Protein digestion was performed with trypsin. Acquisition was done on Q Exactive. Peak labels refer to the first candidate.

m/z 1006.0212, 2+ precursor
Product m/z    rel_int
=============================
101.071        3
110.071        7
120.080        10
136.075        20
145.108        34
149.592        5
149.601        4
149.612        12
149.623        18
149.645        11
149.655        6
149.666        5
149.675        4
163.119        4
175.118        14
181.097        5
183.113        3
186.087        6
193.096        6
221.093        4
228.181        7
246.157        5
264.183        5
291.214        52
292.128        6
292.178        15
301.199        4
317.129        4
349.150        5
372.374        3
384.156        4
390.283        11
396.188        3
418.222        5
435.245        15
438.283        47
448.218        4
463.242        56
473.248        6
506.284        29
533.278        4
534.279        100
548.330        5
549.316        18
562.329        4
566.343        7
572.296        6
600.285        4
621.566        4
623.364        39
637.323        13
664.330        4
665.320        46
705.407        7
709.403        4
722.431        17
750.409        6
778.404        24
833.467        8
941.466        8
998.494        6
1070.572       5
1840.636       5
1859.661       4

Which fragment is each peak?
{"b4+": 534.279, "b3+": 463.242, "y1+": 291.214, "y2+": 438.283, "b5+": 665.320, "y4+": 623.364, "cleaved tag": 145.108, "a4+": 506.284, "b6+": 778.404, "imm. Y": 136.075, "y3-NH3+": 549.316, "y5+": 722.431, "a3+": 435.245, "b1+": 292.178, "a5+": 637.323, "imm. F": 120.080, "y6-NH3+": 833.467, "b7+": 941.466, "y3+": 566.343, "y5-NH3+": 705.407, "internal YG-CO": 193.096, "b8+": 998.494, "internal YQ": 292.128, "a6+": 750.409, "internal NA": 186.087, "y3-H2O+": 548.330, "a1+": 264.183, "internal GYQ": 349.150, "y8+": 1070.572, "internal GYQV": 448.218, "internal YGY": 384.156, "internal NAM": 317.129, "internal YG": 221.093, "imm. Q": 101.071}

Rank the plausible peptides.
1. [iTRAQ4plex]-FGNAMLYGYQVGQFK[iTRAQ4plex] - 99%

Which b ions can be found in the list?
b1, b3, b4, b5, b6, b7 and b8.

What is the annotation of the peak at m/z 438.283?
Ion: y2+. m/z: 438.283. Corresponds to the last 2 residues (FK), charge 1+.